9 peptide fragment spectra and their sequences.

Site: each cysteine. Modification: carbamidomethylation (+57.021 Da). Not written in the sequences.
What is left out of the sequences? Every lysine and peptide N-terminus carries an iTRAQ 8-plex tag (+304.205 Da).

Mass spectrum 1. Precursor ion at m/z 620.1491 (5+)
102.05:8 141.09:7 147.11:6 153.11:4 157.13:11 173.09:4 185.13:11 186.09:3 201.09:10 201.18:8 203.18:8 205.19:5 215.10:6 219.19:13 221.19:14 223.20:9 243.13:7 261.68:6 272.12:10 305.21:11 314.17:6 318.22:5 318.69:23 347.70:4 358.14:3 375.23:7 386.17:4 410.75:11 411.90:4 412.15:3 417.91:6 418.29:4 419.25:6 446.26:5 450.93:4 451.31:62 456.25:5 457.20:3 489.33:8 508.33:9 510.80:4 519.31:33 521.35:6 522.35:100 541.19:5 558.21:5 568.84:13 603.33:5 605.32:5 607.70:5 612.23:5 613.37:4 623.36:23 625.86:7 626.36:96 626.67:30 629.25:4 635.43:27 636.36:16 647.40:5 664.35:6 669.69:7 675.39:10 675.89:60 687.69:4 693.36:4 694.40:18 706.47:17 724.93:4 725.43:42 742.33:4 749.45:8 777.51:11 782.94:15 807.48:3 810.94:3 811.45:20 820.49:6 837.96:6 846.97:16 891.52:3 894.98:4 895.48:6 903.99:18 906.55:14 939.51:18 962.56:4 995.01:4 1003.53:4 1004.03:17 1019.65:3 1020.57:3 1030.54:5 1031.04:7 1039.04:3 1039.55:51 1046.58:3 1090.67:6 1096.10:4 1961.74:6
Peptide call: NGEKVDVVN(+0.98)GANAEAIEAAIAK
Reliability: 0.90
Mods: deamidation on N9
Intensity explained: 67%
Peak labels:
| m/z | ion |
|---|---|
| 102.05 | imm E |
| 157.13 | internal AI-CO |
| 173.09 | internal AE-CO |
| 185.13 | internal AI |
| 186.09 | internal AN |
| 201.09 | internal AE |
| 215.10 | internal VD |
| 243.13 | internal IE |
| 261.68 | y(2)²⁺ |
| 272.12 | internal VN(+0.98)G |
| 305.21 | cleaved tag |
| 314.17 | internal VDV |
| 318.22 | y(3)²⁺ |
| 358.14 | internal N(+0.98)GAN |
| 386.17 | internal ANAE |
| 419.25 | b(1) |
| 451.31 | y(1) |
| 510.80 | b(4)-NH3²⁺ |
| 519.31 | b(4)²⁺ |
| 522.35 | y(2) |
| 568.84 | b(5)²⁺ |
| 605.32 | b(3) |
| 626.36 | b(6)²⁺ |
| 635.43 | y(3) |
| 647.40 | internal KVD |
| 675.89 | b(7)²⁺ |
| 706.47 | y(4) |
| 725.43 | b(8)²⁺ |
| 777.51 | y(5) |
| 782.94 | b(9)²⁺ |
| 811.45 | b(10)²⁺ |
| 837.96 | b(11)-H2O²⁺ |
| 846.97 | b(11)²⁺ |
| 894.98 | b(12)-H2O²⁺ |
| 895.48 | b(12)-NH3²⁺ |
| 903.99 | b(12)²⁺ |
| 906.55 | y(6) |
| 939.51 | b(13)²⁺ |
| 995.01 | b(14)-H2O²⁺ |
| 1004.03 | b(14)²⁺ |
| 1019.65 | y(7) |
| 1020.57 | b(4)-NH3 |
| 1030.54 | y(18)²⁺ |
| 1031.04 | b(15)-NH3²⁺ |
| 1039.55 | b(15)²⁺ |
| 1090.67 | y(8) |
| 1096.10 | b(16)²⁺ |

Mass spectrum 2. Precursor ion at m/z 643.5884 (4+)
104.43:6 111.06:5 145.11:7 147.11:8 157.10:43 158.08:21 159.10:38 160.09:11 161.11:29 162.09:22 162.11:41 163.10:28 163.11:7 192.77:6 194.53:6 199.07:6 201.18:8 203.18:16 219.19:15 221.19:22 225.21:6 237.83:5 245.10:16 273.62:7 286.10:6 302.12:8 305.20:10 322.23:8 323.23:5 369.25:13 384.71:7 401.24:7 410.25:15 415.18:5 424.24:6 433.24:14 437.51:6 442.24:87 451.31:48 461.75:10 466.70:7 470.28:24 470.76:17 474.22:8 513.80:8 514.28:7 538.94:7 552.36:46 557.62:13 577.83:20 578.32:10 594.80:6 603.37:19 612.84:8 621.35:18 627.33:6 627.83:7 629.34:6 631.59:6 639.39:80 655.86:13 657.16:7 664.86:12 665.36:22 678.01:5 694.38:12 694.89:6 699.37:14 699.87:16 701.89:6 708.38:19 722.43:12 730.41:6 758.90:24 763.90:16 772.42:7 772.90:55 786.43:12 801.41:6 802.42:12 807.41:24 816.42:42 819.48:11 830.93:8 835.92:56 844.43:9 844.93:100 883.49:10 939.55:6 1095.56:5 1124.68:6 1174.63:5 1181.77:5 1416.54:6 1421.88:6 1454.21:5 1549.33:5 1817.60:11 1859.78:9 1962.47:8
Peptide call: KSDSQSSSQ(+0.98)SGPM(+15.99)STK
Reliability: 0.85
Runners-up: none of these (prob. 0.15)
Mods: deamidation on Q9 and oxidation on M13
Intensity explained: 55%
Peak labels:
| m/z | ion |
|---|---|
| 245.10 | internal PM(+15.99) |
| 302.12 | internal GPM(+15.99) |
| 369.25 | b(1)²⁺ |
| 384.71 | y(4)-H2O²⁺ |
| 410.25 | y(5)-CH4SO²⁺ |
| 433.24 | y(5)-H2O²⁺ |
| 442.24 | y(5)²⁺ |
| 451.31 | y(1) |
| 461.75 | y(6)-H2O²⁺ |
| 470.28 | b(3)²⁺ |
| 470.76 | y(6)²⁺ |
| 513.80 | b(4)²⁺ |
| 514.28 | y(7)²⁺ |
| 552.36 | y(2) |
| 577.83 | b(5)²⁺ |
| 578.32 | b(5)²⁺ 13C |
| 612.84 | b(6)-NH3²⁺ |
| 621.35 | b(6)²⁺ |
| 639.39 | y(3) |
| 655.86 | b(7)-H2O²⁺ |
| 664.86 | b(7)²⁺ |
| 699.37 | b(8)-H2O²⁺ |
| 699.87 | b(8)-NH3²⁺ |
| 708.38 | b(8)²⁺ |
| 722.43 | y(4)-CH4SO |
| 763.90 | b(9)-H2O²⁺ |
| 772.90 | b(9)²⁺ |
| 786.43 | y(4) |
| 807.41 | b(10)-H2O²⁺ |
| 816.42 | b(10)²⁺ |
| 819.48 | y(5)-CH4SO |
| 835.92 | b(11)-H2O²⁺ |
| 844.93 | b(11)²⁺ |
| 883.49 | y(5) |

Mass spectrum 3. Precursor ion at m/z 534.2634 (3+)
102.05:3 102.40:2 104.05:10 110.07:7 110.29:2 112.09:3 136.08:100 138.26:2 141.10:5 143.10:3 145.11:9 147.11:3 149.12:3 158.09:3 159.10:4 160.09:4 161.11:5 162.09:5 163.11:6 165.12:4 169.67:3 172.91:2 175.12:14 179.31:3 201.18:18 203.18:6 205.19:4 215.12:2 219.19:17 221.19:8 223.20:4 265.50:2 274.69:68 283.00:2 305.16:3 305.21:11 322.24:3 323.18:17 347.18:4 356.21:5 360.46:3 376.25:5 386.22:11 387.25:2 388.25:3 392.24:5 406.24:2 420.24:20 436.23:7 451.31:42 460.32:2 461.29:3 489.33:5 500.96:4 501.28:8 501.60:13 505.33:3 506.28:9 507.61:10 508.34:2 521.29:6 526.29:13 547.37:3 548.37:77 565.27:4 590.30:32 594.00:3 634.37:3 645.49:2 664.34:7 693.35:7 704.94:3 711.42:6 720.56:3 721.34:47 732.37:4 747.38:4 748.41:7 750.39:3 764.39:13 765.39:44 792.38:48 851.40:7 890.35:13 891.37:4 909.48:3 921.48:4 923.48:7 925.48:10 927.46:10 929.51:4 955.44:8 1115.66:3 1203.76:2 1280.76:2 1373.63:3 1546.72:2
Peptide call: SES(+79.97)MAYPK
Reliability: 0.99
Mods: phosphorylation on S3
Intensity explained: 52%
Peak labels:
| m/z | ion |
|---|---|
| 102.05 | imm E |
| 104.05 | imm M |
| 136.08 | imm Y |
| 274.69 | y(2)²⁺ |
| 305.21 | cleaved tag |
| 356.21 | y(3)²⁺ |
| 392.24 | b(1) |
| 451.31 | y(1) |
| 501.60 | precursor-H3PO4³⁺ |
| 521.29 | b(2) |
| 548.37 | y(2) |
| 590.30 | b(3)-H3PO4 |
| 711.42 | y(3) |
| 721.34 | b(4)-H3PO4 |
| 792.38 | b(5)-H3PO4 |
| 890.35 | b(5) |
| 955.44 | b(6)-H3PO4 |

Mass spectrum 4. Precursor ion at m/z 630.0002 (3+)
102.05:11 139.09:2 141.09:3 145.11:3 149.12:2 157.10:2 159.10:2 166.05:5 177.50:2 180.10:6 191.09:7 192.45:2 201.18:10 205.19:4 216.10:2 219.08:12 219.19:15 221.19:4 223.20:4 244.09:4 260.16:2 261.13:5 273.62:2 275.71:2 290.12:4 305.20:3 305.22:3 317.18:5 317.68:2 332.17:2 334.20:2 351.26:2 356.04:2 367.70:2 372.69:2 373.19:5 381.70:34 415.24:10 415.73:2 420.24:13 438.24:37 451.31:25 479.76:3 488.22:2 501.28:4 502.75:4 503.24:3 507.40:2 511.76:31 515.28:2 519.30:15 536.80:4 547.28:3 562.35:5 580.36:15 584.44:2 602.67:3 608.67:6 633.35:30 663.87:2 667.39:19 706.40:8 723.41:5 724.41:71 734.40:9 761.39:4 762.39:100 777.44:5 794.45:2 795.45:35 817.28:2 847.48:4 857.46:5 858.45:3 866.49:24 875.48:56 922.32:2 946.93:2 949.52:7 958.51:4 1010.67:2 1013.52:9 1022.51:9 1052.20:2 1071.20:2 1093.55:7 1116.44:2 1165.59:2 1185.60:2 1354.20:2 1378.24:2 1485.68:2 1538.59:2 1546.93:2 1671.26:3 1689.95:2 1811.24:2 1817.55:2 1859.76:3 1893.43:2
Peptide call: DVNELM(+15.99)AAGSEK
Reliability: 0.99
Mods: oxidation on M6
Intensity explained: 64%
Peak labels:
| m/z | ion |
|---|---|
| 102.05 | imm E |
| 191.09 | internal M(+15.99)A-CO |
| 216.10 | internal AGS |
| 219.08 | internal M(+15.99)A |
| 244.09 | internal NE |
| 261.13 | internal LM(+15.99) |
| 290.12 | internal M(+15.99)AA |
| 305.22 | cleaved tag |
| 332.17 | internal LM(+15.99)A |
| 334.20 | y(3)²⁺ |
| 420.24 | b(1) |
| 451.31 | y(1) |
| 519.30 | b(2) |
| 562.35 | y(2)-H2O |
| 580.36 | y(2) |
| 608.67 | precursor-CH4SO³⁺ |
| 633.35 | b(3) |
| 667.39 | y(3) |
| 706.40 | y(4)-H2O |
| 724.41 | y(4) |
| 734.40 | a(4) |
| 762.39 | b(4) |
| 777.44 | y(5)-H2O |
| 795.45 | y(5) |
| 847.48 | a(5) |
| 857.46 | b(5)-H2O |
| 858.45 | b(5)-NH3 |
| 866.49 | y(6) |
| 875.48 | b(5) |
| 949.52 | y(7)-CH4SO |
| 958.51 | b(6)-CH4SO |
| 1013.52 | y(7) |
| 1022.51 | b(6) |
| 1093.55 | b(7) |

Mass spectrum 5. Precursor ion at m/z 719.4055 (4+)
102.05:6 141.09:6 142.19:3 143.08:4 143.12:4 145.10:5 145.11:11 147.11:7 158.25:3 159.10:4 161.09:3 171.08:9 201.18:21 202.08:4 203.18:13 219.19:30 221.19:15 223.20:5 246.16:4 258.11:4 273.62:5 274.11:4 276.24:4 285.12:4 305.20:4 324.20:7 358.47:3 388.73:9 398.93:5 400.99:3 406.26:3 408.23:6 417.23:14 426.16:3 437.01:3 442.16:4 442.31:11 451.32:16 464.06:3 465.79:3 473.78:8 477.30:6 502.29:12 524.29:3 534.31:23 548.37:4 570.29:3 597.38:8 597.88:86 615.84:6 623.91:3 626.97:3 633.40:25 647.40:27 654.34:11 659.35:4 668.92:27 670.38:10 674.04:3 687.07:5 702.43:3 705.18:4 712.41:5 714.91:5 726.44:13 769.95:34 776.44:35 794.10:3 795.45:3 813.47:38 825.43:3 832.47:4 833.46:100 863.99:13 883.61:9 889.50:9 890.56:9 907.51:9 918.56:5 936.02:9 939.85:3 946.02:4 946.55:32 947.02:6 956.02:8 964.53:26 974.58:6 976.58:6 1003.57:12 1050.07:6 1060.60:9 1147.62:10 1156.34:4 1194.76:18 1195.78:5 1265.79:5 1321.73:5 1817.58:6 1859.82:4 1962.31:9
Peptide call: TAGLEGLGGSTSSDAAPVDKK with an M+1 precursor
Reliability: 0.99
Mods: only the fixed ones
Intensity explained: 60%
Peak labels:
| m/z | ion |
|---|---|
| 102.05 | imm E |
| 143.08 | internal AA |
| 202.08 | internal GGS |
| 258.11 | internal DAA |
| 274.11 | internal SDA |
| 398.93 | y(5)³⁺ |
| 406.26 | b(1) |
| 442.31 | y(2)²⁺ |
| 451.32 | y(1) |
| 477.30 | b(2) |
| 534.31 | b(3) |
| 597.88 | y(5)²⁺ |
| 633.40 | y(6)²⁺ |
| 647.40 | b(4) |
| 668.92 | y(7)²⁺ |
| 726.44 | y(8)²⁺ |
| 769.95 | y(9)²⁺ |
| 776.44 | b(5) |
| 813.47 | y(10)²⁺ |
| 833.46 | b(6) |
| 863.99 | y(11)²⁺ |
| 883.61 | y(2) |
| 907.51 | y(12)²⁺ |
| 918.56 | a(7) |
| 936.02 | y(13)²⁺ |
| 946.55 | b(7) |
| 964.53 | y(14)²⁺ |
| 1003.57 | b(8) |
| 1060.60 | b(9) |
| 1147.62 | b(10) |
| 1194.76 | y(5) |
| 1265.79 | y(6) |

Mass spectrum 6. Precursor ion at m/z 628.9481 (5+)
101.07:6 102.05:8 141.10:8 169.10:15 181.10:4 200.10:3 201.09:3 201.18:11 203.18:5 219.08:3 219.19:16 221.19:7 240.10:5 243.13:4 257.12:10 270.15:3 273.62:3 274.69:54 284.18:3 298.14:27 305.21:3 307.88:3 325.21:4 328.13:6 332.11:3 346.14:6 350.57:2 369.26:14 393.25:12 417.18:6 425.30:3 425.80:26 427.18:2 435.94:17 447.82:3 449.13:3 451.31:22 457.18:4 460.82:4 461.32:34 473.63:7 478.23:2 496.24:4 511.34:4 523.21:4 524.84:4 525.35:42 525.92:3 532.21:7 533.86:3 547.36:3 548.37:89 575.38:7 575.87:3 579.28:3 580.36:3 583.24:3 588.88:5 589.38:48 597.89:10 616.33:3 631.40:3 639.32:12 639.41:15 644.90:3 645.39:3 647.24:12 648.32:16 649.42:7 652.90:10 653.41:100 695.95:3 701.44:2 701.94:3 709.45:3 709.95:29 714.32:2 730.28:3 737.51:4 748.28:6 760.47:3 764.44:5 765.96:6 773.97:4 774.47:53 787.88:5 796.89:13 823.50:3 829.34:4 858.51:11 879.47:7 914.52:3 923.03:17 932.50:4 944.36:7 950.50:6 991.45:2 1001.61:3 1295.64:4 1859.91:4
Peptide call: KLAQQQIEPAEPTM(+15.99)ADDTPK with an M+1 precursor
Reliability: 0.85
Runners-up: KLAQQQIEPAEP(+15.99)TMADDTPK with an M+1 precursor (prob. 0.10)
Mods: oxidation on M14
Intensity explained: 76%
Peak labels (first sequence):
| m/z | ion |
|---|---|
| 101.07 | imm Q |
| 102.05 | imm E |
| 141.10 | internal PA-CO |
| 169.10 | internal PA |
| 200.10 | internal AQ |
| 201.09 | internal AE |
| 219.08 | internal M(+15.99)A |
| 243.13 | internal IE |
| 257.12 | internal QQ |
| 274.69 | y(2)²⁺ |
| 298.14 | internal EPA |
| 305.21 | cleaved tag |
| 325.21 | y(3)²⁺ |
| 328.13 | internal PTM(+15.99)-H2O |
| 332.11 | internal DDT |
| 346.14 | internal PTM(+15.99) |
| 369.26 | b(1)²⁺ |
| 417.18 | internal PTM(+15.99)A |
| 425.80 | b(2)²⁺ |
| 427.18 | internal EPAE |
| 449.13 | internal M(+15.99)ADD |
| 451.31 | y(1) |
| 461.32 | b(3)²⁺ |
| 496.24 | internal PAEPT |
| 525.35 | b(4)²⁺ |
| 532.21 | internal PTM(+15.99)AD |
| 548.37 | y(2) |
| 589.38 | b(5)²⁺ |
| 616.33 | y(9)-CH4SO²⁺ |
| 639.32 | y(9)-H2O²⁺ |
| 647.24 | internal PTM(+15.99)ADD |
| 648.32 | y(9)²⁺ |
| 649.42 | y(3) |
| 653.41 | b(6)²⁺ |
| 701.44 | b(7)-NH3²⁺ |
| 701.94 | b(7)-NH3²⁺ 13C |
| 709.95 | b(7)²⁺ |
| 737.51 | b(1) |
| 764.44 | y(4) |
| 765.96 | b(8)-NH3²⁺ |
| 774.47 | b(8)²⁺ |
| 787.88 | y(12)-H2O²⁺ |
| 796.89 | y(12)²⁺ |
| 858.51 | b(10)²⁺ |
| 879.47 | y(5) |
| 914.52 | b(11)-NH3²⁺ |
| 923.03 | b(11)²⁺ |
| 932.50 | y(6)-H2O |
| 950.50 | y(6) |
| 1295.64 | y(9) |

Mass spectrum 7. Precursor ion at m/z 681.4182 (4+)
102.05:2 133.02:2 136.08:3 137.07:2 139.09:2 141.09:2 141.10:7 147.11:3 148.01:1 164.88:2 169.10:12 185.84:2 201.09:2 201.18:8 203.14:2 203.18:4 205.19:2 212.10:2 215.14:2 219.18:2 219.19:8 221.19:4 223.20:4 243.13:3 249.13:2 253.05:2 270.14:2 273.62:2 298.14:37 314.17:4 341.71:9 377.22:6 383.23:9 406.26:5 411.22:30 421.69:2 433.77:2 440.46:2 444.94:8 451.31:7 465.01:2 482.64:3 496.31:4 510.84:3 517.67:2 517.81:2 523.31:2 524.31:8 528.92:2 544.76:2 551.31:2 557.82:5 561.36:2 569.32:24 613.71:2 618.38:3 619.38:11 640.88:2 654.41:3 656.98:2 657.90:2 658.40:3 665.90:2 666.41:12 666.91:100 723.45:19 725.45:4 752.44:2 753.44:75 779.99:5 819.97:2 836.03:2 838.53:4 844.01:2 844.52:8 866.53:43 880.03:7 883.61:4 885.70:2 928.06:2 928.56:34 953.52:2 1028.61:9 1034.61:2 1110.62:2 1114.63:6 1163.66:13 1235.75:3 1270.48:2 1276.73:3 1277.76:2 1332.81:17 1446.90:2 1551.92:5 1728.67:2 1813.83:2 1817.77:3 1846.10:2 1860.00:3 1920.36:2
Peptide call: TYLALPAEIIPNTHKK with an M+1 precursor
Reliability: 0.99
Mods: only the fixed ones
Intensity explained: 75%
Peak labels:
| m/z | ion |
|---|---|
| 102.05 | imm E |
| 136.08 | imm Y |
| 141.10 | internal PA-CO |
| 169.10 | internal PA |
| 201.09 | internal AE |
| 212.10 | internal PN |
| 215.14 | internal EI-CO |
| 243.13 | internal EI |
| 298.14 | internal PAE |
| 314.17 | internal AEI |
| 406.26 | b(1) |
| 411.22 | internal LPAE |
| 444.94 | y(6)³⁺ |
| 451.31 | y(1) |
| 482.64 | y(7)³⁺ |
| 510.84 | y(3)²⁺ |
| 524.31 | internal PAEII |
| 551.31 | b(2)-H2O |
| 561.36 | y(4)²⁺ |
| 569.32 | b(2) |
| 618.38 | y(5)²⁺ |
| 619.38 | y(11)³⁺ |
| 654.41 | a(3) |
| 657.90 | y(6)-H2O²⁺ |
| 658.40 | y(6)-NH3²⁺ |
| 666.91 | y(6)²⁺ |
| 723.45 | y(7)²⁺ |
| 725.45 | a(4) |
| 753.44 | b(4) |
| 779.99 | y(8)²⁺ |
| 838.53 | a(5) |
| 844.52 | y(9)²⁺ |
| 866.53 | b(5) |
| 880.03 | y(10)²⁺ |
| 883.61 | y(2) |
| 928.56 | y(11)²⁺ |
| 1034.61 | b(7) |
| 1163.66 | b(8) |
| 1235.75 | y(5) |
| 1276.73 | b(9) |
| 1277.76 | b(9) 13C |
| 1332.81 | y(6) |

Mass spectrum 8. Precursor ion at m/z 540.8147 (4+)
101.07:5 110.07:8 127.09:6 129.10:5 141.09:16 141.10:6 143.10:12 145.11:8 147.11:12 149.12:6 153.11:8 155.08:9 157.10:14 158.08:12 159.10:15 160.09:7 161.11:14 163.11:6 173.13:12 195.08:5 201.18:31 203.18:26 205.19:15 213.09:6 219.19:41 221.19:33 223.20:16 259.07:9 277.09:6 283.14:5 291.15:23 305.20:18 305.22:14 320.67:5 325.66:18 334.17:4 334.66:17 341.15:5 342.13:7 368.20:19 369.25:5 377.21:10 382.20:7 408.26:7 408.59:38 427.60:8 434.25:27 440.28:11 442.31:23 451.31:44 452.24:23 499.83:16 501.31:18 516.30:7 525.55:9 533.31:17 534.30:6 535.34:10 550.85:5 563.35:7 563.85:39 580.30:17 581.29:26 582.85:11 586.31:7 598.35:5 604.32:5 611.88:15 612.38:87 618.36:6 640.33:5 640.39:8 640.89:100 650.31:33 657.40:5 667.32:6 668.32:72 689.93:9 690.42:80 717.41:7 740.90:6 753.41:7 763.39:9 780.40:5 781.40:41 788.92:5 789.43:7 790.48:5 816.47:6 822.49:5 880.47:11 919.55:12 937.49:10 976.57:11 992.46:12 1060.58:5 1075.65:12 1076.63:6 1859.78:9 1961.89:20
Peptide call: EM(+15.99)SIVGPGADKK
Reliability: 0.99
Mods: oxidation on M2
Intensity explained: 49%
Peak labels:
| m/z | ion |
|---|---|
| 127.09 | internal GP-CO |
| 129.10 | internal VG-CO |
| 155.08 | internal GP |
| 157.10 | internal VG |
| 283.14 | internal GPGA |
| 305.22 | cleaved tag |
| 341.15 | internal PGAD |
| 408.59 | y(6)³⁺ |
| 427.60 | y(7)³⁺ |
| 434.25 | b(1) |
| 442.31 | y(2)²⁺ |
| 451.31 | y(1) |
| 499.83 | y(3)²⁺ |
| 535.34 | y(4)²⁺ |
| 563.85 | y(5)²⁺ |
| 581.29 | b(2) |
| 604.32 | b(3)-CH4SO |
| 612.38 | y(6)²⁺ |
| 640.33 | a(3) |
| 640.89 | y(7)²⁺ |
| 650.31 | b(3)-H2O |
| 668.32 | b(3) |
| 690.42 | y(8)²⁺ |
| 717.41 | b(4)-CH4SO |
| 753.41 | a(4) |
| 763.39 | b(4)-H2O |
| 781.40 | b(4) |
| 790.48 | y(10)²⁺ |
| 816.47 | b(5)-CH4SO |
| 880.47 | b(5) |
| 937.49 | b(6) |

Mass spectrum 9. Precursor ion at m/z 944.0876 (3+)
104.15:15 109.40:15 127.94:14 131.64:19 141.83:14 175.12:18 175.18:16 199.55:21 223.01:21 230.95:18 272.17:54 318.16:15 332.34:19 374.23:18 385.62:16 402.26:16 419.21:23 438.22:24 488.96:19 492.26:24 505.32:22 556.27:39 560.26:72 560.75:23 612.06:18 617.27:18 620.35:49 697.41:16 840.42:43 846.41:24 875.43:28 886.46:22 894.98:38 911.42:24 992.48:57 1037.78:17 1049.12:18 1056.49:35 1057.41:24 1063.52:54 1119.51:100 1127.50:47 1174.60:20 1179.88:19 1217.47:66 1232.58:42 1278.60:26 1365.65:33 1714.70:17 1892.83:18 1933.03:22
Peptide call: SLDGS(+79.97)EEDLASSQATDGNIHM(+15.99)PR
Reliability: 0.95
Mods: phosphorylation on S5 and oxidation on M21
Intensity explained: 55%
Peak labels:
| m/z | ion |
|---|---|
| 175.12 | y(1) |
| 272.17 | y(2) |
| 419.21 | y(3) |
| 492.26 | y(4)-CH4SO |
| 505.32 | b(2) |
| 556.27 | y(4) |
| 620.35 | b(3) |
| 840.42 | y(7) |
| 875.43 | b(6)-H3PO4 |
| 911.42 | precursor-H3PO4³⁺ |
| 992.48 | y(9)-CH4SO |
| 1056.49 | y(9) |
| 1063.52 | y(10)-CH4SO |
| 1119.51 | b(8)-H3PO4 |
| 1127.50 | y(10) |
| 1217.47 | b(8) |
| 1232.58 | b(9)-H3PO4 |
| 1278.60 | y(12)-CH4SO |
| 1365.65 | y(13)-CH4SO |
| 1892.83 | b(16)-H3PO4 |

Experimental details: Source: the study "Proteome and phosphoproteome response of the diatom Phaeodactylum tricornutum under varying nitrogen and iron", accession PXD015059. This one is from Phaeodactylum tricornutum. Mass spectrometer: LTQ Orbitrap Velos.